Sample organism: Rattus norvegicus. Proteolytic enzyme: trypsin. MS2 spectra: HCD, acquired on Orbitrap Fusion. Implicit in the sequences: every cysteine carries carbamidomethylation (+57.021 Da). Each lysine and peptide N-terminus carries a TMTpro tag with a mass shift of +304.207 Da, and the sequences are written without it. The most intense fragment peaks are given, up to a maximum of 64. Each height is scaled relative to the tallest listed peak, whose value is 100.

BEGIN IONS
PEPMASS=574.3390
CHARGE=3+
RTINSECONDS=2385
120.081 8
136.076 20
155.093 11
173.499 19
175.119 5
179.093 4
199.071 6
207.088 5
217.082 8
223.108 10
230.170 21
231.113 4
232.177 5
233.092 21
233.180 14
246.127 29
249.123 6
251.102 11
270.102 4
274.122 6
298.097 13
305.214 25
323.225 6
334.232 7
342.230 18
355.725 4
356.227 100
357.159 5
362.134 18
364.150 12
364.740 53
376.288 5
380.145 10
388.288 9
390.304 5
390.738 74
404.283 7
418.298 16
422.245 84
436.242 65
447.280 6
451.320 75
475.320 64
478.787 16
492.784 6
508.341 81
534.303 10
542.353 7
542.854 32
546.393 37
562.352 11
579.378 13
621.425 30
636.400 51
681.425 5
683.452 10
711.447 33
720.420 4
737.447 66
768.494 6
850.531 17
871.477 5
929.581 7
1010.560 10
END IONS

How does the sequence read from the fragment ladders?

The uncharged mass of the precursor at m/z 574.3390 (3+) is 1719.995 Da.

y ladder as read from the C-terminus, with water plus a proton (19.018) as the base:
y1 451.320: +432.302 = K(+304.21)
y2 579.378: +128.058 = Q
y3 636.400: +57.022 = G
y4 737.447: +101.047 = T
y5 850.531: +113.084 = L/I
y6 1010.560: +160.029 = C(+57.02)
Remaining mass between the last y ion and MH+: 710.44 = a stretch that the mass alone does not identify

The b ladder begins at 1.007 (a proton) and is read from the N-terminus:
b1 418.298: +417.291 = L/I with the terminal +304.21
b2 475.320: +57.022 = G
b4 711.447: +236.127 = a gap that fits H + V (order open)
b5 871.477: +160.030 = C(+57.02)

Result: LG[236.127 Da]CLTGQK, incomplete where a mass is shown. L is written for L/I.

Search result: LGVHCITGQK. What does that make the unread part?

236.127 = VH (calculated 236.127)
Whole peptide: calculated 1719.995 Da, measured 1719.995.

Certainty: 0.99
Interpreted peaks:
m/z 246.127: internal-CI-CO
m/z 270.102: internal-HC-CO
m/z 274.122: internal-CI
m/z 298.097: internal-HC
m/z 305.214: cleaved tag
m/z 356.227: b4^2
m/z 390.304: a1
m/z 418.298: b1
m/z 436.242: b5^2
m/z 451.320: y1
m/z 475.320: b2
m/z 492.784: b6^2
m/z 534.303: b7-H2O^2
m/z 546.393: a3
m/z 562.352: y2-NH3
m/z 579.378: y2
m/z 636.400: y3
m/z 683.452: a4
m/z 711.447: b4
m/z 720.420: y4-NH3
m/z 737.447: y4
m/z 850.531: y5
m/z 871.477: b5
m/z 1010.560: y6